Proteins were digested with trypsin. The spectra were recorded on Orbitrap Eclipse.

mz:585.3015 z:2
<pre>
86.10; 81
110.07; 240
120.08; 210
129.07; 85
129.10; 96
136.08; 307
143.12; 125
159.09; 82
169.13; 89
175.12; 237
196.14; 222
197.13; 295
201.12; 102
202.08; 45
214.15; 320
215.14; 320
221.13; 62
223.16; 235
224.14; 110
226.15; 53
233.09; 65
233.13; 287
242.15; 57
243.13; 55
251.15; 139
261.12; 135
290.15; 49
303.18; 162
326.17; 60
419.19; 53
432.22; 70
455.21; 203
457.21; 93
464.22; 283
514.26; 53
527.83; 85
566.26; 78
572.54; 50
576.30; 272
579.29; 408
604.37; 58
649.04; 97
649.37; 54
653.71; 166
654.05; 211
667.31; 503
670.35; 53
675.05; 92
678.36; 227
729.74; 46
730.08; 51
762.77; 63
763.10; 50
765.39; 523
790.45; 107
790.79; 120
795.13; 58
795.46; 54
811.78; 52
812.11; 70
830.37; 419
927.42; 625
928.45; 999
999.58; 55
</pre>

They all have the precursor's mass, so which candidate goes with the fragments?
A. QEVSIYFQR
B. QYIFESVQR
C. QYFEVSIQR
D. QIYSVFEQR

It is D, QIYSVFEQR. The matched b and y ions number 2 for A, 3 for B, 3 for C and 9 for D.

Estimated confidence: high
Assigned peaks: 175.12 is y1; 303.18 is y2; 432.22 is y3; 579.29 is y4; 290.15 is y4^2; 678.36 is y5; 765.39 is y6; 928.45 is y7; 242.15 is b2; 224.14 is b2-18; 214.15 is a2; 576.30 is precursor-18^2; 86.10 is imm(L/I); 120.08 is imm(F); 136.08 is imm(Y)